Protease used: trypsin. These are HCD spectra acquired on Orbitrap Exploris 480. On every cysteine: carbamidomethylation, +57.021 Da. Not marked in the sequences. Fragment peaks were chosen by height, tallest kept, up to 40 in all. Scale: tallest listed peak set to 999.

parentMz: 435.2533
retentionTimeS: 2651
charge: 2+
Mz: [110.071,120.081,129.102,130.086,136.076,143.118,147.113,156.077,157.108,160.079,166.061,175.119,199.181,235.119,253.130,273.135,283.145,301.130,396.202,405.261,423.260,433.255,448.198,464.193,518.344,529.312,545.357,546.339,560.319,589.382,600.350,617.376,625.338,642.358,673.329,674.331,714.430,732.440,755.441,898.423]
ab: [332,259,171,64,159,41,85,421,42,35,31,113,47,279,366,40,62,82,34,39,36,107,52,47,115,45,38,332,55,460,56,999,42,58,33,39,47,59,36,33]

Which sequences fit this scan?
#1 RYILAPH | 0.95

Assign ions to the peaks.
156.077: y1, 253.130: y2, 433.255: b3, 546.339: b4, 617.376: b5, 714.430: b6, 235.119: y2-H2O, 529.312: b4-NH3, 600.350: b5-NH3, 405.261: a3, 518.344: a4, 589.382: a5, 110.071: imm. H, 136.076: imm. Y

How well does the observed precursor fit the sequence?
The theoretical m/z is 435.2532, which gives an error of +0.1 ppm.